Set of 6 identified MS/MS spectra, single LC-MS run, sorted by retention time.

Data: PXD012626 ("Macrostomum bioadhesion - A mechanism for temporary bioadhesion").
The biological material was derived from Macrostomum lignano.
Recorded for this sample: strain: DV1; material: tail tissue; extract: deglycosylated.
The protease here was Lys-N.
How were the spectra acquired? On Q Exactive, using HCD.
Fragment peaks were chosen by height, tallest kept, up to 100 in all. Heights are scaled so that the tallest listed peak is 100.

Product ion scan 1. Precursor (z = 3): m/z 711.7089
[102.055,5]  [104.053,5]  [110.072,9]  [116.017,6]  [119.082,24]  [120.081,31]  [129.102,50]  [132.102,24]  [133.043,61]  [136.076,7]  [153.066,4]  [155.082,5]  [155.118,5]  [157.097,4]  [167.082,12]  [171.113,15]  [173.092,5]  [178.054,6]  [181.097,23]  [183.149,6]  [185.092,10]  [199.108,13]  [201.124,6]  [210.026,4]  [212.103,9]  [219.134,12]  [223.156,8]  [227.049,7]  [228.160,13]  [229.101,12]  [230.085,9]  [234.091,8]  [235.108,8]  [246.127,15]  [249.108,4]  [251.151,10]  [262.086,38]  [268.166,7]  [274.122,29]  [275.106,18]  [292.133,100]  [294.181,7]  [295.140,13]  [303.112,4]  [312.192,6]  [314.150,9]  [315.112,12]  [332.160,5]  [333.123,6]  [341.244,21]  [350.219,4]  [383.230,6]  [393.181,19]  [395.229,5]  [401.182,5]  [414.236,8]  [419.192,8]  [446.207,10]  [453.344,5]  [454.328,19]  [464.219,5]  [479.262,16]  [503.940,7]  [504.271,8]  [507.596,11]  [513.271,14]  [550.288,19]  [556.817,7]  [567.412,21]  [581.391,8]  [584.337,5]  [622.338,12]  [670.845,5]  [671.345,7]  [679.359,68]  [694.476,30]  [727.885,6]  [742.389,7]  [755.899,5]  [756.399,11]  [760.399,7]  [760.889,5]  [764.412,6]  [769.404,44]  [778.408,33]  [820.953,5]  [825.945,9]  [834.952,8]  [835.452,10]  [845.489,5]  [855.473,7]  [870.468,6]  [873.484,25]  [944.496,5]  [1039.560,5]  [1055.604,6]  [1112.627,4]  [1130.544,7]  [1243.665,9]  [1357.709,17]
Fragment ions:
ion	m/z
imm M	104.053
y1	132.102
imm C(cam)	133.043
b4-17^2	199.108
y2-18	274.122
y2	292.133
GMN internal	303.112
b6-17^2	312.192
ATC[Carbamidomethyl]-18 internal	315.112
ATC[Carbamidomethyl] internal	333.123
PTIA internal	383.230
y3	393.181
b4	414.236
y4-18	446.207
y4	464.219
b10^2	556.817
b11^2	622.338
b12-17^2	670.845
b12-17^2 M+1	671.345
b12^2	679.359
b13^2	727.885
b14-18^2	769.404
b14^2	778.408
b15-18^2	825.945
b15^2	834.952
b15^2 M+1	835.452
b16^2	870.468
b9	1055.604
b10	1112.627
b11	1243.665
b12	1357.709
Sequences that fit:
1. KVADLLRC[Carbamidomethyl]VGMNPTIATC[Carbamidomethyl]L isolated at M+1 - 0.99
PTMs: carbamidomethylation on C8 and carbamidomethylation on C18 | Molecular formula: C90H158N26O27S3 | Measured neutral mass: 2132.105 Da (M+1 peak)

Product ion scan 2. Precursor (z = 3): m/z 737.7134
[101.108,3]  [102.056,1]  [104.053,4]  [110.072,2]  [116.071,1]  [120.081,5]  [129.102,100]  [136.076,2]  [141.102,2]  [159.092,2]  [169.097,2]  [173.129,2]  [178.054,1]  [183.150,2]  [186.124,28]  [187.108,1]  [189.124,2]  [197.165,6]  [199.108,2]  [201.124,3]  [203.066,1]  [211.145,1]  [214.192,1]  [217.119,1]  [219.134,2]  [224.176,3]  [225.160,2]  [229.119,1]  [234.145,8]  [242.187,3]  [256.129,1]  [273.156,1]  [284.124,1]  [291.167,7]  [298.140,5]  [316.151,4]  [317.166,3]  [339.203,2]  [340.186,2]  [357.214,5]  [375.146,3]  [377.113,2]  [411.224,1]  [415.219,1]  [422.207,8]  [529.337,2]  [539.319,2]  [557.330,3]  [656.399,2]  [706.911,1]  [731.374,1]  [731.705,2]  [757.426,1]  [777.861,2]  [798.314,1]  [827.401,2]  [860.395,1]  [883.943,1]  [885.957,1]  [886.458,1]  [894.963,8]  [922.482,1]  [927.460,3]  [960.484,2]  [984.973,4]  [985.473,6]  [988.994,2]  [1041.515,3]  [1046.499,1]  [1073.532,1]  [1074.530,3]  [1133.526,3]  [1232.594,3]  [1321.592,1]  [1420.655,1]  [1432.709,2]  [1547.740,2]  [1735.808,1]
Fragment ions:
ion	m/z
a1	101.108
imm E	102.056
imm M	104.053
a2	214.192
y2-17	217.119
b2-18	224.176
b2-17	225.160
y2	234.145
b2	242.187
y3-18	273.156
y3	291.167
LDS-18 internal	298.140
LDS internal	316.151
MGK internal	317.166
b3-18	339.203
b3-17	340.186
b3	357.214
C[Carbamidomethyl]TD internal	377.113
DSIV internal	415.219
y4	422.207
a5	529.337
b5-18	539.319
b5	557.330
b6	656.399
b13^2	706.911
parent-18^3	731.374
parent-17^3	731.705
y14^2	777.861
y7	798.314
y15^2	827.401
y16^2	883.943
b16-18^2	885.957
b16-18^2 M+1	886.458
b16^2	894.963
y17^2	927.460
b17^2	960.484
y18^2	984.973
y18^2 M+1	985.473
b18^2	988.994
y19^2	1041.515
Sequences that fit:
1. KLDSIVSSVVREVC[Carbamidomethyl]TDMGKS isolated at M+1 - 0.99
PTMs: carbamidomethylation on C14 | Molecular formula: C91H160N26O33S2 | Measured neutral mass: 2210.118 Da (M+1 peak)

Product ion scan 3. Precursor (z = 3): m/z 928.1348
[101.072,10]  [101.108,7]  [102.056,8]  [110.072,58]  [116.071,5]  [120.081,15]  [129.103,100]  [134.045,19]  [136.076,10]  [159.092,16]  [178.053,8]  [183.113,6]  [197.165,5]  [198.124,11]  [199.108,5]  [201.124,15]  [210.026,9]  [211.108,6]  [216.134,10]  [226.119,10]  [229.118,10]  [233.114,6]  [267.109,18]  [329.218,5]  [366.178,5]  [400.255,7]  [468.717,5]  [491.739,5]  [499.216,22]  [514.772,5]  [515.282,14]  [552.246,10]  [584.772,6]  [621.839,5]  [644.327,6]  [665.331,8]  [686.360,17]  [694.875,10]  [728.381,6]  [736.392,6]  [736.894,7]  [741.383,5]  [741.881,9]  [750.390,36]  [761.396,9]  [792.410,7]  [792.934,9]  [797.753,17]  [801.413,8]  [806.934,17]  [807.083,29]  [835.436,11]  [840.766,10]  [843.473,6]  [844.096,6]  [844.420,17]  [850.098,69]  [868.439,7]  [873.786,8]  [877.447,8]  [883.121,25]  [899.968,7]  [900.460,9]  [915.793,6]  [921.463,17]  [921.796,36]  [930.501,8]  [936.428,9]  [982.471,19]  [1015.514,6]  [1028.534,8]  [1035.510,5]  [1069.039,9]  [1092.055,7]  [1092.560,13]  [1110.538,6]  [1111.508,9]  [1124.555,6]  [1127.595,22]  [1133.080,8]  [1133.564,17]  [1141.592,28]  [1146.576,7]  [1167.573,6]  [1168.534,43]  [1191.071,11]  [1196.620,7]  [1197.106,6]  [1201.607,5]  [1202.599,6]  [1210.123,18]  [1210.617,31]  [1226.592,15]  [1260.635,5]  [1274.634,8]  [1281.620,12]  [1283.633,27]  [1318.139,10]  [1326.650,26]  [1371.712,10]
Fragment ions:
ion	m/z
imm Q	101.072
a1	101.108
imm E	102.056
imm H	110.072
y1	134.045
SL-18 internal	183.113
b2-18	198.124
b2-17	199.108
SL internal	201.124
b2	216.134
DL internal	229.118
y2	233.114
HE internal	267.109
b3	329.218
VHE internal	366.178
b4	400.255
y9^2	491.739
y4	499.216
b9^2	514.772
b5	515.282
y11^2	584.772
b11^2	621.839
b6	644.327
b12^2	686.360
b13-18^2	741.383
b13-17^2	741.881
b13^2	750.390
b14^2	806.934
b15^2	835.436
b16^2	899.968
parent-18^3	921.463
parent-17^3	921.796
y9	982.471
b9	1028.534
y19^2	1069.039
b20^2	1092.055
b20^2 M+1	1092.560
y10	1111.508
y20-18^2	1124.555
b21-17^2	1133.080
y20^2	1133.564
b21^2	1141.592
y11	1168.534
y21^2	1191.071
b22-17^2	1201.607
b22^2	1210.123
b22^2 M+1	1210.617
y22^2	1226.592
b23^2	1274.634
y12	1281.620
y24-17^2	1318.139
y24^2	1326.650
b12	1371.712
Sequences that fit:
1. KSLADEIRDLTEQLGEGGRNVHEVD isolated at M+2 - 0.99
PTMs: none | Molecular formula: C115H190N36O44 | Measured neutral mass: 2781.383 Da (M+2 peak)

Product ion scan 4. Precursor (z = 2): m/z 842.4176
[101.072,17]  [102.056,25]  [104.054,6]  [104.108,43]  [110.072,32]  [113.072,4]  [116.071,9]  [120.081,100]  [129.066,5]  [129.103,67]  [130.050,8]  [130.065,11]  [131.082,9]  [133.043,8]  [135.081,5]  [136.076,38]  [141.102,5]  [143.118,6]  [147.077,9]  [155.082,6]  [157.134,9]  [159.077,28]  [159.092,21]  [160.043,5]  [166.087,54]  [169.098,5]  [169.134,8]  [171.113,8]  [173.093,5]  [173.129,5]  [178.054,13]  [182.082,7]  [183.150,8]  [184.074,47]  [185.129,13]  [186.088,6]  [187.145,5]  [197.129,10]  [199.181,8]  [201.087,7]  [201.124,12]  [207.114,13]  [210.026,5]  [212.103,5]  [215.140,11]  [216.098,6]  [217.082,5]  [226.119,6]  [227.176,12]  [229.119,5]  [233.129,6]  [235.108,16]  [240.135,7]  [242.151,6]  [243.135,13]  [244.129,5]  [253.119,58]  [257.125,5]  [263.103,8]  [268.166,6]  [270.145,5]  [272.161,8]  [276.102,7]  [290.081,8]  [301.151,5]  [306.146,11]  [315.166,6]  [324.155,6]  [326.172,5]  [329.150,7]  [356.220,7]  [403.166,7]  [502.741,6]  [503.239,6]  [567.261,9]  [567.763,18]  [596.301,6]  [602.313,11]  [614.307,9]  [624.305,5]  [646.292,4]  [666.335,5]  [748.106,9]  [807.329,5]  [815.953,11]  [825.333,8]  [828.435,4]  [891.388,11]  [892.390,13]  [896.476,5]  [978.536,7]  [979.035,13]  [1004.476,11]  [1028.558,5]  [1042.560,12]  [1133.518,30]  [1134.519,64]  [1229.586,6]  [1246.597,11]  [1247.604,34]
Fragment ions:
ion	m/z
imm E	102.056
imm F	120.081
imm C(cam)	133.043
y1	166.087
b2-18	226.119
y2-18	235.108
b2	244.129
y2	253.119
LAS internal	272.161
y3-18	306.146
b3	315.166
y3	324.155
LEI internal	356.220
LC[Carbamidomethyl]E internal	403.166
b9^2	502.741
b9^2 M+1	503.239
b10^2	567.261
b10^2 M+1	567.763
b6	602.313
b8	891.388
b8 M+1	892.390
b9	1004.476
b10	1133.518
b10 M+1	1134.519
b11-17	1229.586
b11	1246.597
b11 M+1	1247.604
Sequences that fit:
1. KDASSLC[Carbamidomethyl]ELEILASF isolated at M+1 - 0.90
PTMs: carbamidomethylation on C7 | Molecular formula: C73H119N17O26S | Measured neutral mass: 1682.821 Da (M+1 peak)

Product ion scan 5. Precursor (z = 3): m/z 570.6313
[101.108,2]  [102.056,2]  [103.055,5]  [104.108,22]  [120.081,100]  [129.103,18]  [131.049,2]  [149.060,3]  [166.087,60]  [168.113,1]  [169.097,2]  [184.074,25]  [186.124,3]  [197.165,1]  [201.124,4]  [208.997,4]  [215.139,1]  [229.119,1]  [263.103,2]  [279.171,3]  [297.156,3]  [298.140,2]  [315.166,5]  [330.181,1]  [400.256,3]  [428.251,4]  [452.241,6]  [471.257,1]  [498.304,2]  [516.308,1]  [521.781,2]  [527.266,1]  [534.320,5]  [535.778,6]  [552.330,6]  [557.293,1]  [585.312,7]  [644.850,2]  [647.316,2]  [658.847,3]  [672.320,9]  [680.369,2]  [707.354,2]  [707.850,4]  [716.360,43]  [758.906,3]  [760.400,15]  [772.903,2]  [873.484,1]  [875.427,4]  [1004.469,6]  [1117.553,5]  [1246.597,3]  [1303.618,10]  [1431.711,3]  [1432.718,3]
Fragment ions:
ion	m/z
a1	101.108
imm E	102.056
imm F	120.081
y1	166.087
b2-18	168.113
b2-17	169.097
b2	186.124
DI-28 internal	201.124
DI internal	229.119
FD internal	263.103
y2	279.171
b3-18	297.156
b3-17	298.140
b3	315.166
a4	400.256
b4	428.251
b8^2	471.257
IREV internal	498.304
b9-17^2	527.266
b9^2	535.778
b5	557.293
b10^2	585.312
b11^2	658.847
b6	672.320
b12-18^2	707.354
b12-17^2	707.850
b12^2	716.360
b13^2	772.903
b12	1431.711
b12 M+1	1432.718
Sequences that fit:
1. KGEIEDIREVFDLF - 0.99
PTMs: none | Molecular formula: C78H120N18O25 | Precursor mass error: +2.8 ppm | Measured neutral mass: 1708.872 Da

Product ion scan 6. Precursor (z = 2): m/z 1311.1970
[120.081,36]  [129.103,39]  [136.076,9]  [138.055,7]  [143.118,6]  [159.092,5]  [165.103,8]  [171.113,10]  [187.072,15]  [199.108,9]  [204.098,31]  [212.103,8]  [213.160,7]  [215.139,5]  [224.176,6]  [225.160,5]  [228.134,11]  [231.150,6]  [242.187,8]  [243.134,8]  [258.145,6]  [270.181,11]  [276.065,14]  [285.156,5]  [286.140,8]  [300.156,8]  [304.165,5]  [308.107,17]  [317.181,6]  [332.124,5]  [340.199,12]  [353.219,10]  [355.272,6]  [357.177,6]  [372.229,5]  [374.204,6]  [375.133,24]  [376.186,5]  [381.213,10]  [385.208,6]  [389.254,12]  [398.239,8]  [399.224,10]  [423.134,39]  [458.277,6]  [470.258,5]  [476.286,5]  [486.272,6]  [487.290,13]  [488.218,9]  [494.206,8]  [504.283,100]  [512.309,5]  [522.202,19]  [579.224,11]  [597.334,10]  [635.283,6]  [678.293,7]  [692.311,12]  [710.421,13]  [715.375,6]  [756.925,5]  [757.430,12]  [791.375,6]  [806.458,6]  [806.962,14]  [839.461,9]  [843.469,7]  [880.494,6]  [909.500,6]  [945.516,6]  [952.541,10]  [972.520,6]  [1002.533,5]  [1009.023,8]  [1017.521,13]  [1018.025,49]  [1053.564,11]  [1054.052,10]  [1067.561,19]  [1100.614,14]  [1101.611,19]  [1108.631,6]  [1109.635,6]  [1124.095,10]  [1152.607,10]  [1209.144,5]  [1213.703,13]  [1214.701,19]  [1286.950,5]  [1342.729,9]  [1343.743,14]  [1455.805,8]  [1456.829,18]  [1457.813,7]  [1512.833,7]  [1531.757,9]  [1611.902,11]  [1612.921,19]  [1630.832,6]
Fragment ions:
ion	m/z
imm F	120.081
y2-17	187.072
y2	204.098
b2-18	224.176
b2-17	225.160
b2	242.187
TGV internal	258.145
GVI internal	270.181
GLN internal	285.156
y3-17	300.156
GVF internal	304.165
y3	317.181
PNK internal	340.199
y4-17	357.177
b3-17	372.229
y4	374.204
C[Carbamidomethyl]DV internal	375.133
LFD internal	376.186
DVLG internal	385.208
b3	389.254
LGLN internal	398.239
GVIE internal	399.224
FC[Carbamidomethyl]D internal	423.134
y5-17	470.258
a4	476.286
b4-18	486.272
y5	487.290
C[Carbamidomethyl]DVL internal	488.218
b4	504.283
VFC[Carbamidomethyl]D internal	522.202
PNKTGV internal	597.334
b6	715.375
b14^2	756.925
b14^2 M+1	757.430
b15^2	806.458
b15^2 M+1	806.962
b7	843.469
b18-17^2	1009.023
b18^2	1017.521
b18^2 M+1	1018.025
b10	1100.614
b10 M+1	1101.611
b11	1213.703
b11 M+1	1214.701
b12	1342.729
b12 M+1	1343.743
b13	1455.805
b14	1512.833
b15	1611.902
Sequences that fit:
1. KLFDPNKTGVIELGVFC[Carbamidomethyl]DVLGLNA isolated at M+2 - 0.98
PTMs: carbamidomethylation on C17 | Molecular formula: C119H191N29O35S | Protein's organism: Macrostomum lignano | Measured neutral mass: 2620.379 Da (M+2 peak)